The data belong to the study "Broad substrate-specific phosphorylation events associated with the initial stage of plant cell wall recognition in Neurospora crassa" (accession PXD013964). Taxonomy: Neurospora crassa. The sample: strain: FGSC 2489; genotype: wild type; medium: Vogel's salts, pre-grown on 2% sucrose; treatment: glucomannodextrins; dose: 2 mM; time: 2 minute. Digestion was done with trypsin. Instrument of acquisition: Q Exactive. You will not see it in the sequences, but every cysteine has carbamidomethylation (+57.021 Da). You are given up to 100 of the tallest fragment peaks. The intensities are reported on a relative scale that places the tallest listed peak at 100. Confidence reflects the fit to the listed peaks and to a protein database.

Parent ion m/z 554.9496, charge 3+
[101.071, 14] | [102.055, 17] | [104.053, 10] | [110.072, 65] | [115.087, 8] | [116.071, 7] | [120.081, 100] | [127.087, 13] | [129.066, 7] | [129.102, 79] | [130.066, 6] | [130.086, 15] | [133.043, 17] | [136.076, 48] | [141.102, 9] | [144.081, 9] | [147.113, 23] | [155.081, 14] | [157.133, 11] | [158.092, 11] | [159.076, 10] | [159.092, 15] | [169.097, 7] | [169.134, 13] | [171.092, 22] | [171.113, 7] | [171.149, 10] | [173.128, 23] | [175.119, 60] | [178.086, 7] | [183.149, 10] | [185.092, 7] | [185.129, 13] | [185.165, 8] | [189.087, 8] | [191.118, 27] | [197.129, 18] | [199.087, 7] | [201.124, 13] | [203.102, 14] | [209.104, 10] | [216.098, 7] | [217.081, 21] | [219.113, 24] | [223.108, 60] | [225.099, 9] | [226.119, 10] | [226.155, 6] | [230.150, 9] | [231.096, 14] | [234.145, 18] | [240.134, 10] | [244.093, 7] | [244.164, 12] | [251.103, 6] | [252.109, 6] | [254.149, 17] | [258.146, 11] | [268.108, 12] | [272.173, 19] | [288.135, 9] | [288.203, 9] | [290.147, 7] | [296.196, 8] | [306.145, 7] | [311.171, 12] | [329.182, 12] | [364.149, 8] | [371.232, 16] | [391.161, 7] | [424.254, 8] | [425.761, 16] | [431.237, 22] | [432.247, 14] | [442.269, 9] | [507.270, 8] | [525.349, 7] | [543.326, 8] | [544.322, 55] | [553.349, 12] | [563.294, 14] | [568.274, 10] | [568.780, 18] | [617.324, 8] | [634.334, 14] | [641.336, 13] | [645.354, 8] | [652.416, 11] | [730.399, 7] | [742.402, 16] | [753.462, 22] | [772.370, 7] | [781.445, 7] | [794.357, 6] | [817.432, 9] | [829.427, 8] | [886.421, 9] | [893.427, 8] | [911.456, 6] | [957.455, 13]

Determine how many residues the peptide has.
Peptide length = 14 residues.

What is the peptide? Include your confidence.
TKSEFLANMSHEIR - firm, 99%

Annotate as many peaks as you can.
ion	m/z
F immonium	120.081
H immonium	110.072
y1	175.119
E immonium	102.055
b3²⁺	159.092
y8	957.455
y5	641.336
y1-NH3	158.092
M immonium	104.053
y2	288.203
b2	230.150
y7	886.421
SEF internal	364.149
y6	772.370

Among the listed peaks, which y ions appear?
y1, y2, y5, y6, y7 and y8.

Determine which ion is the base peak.
m/z 120.081 is F immonium: the immonium ion of phenylalanine.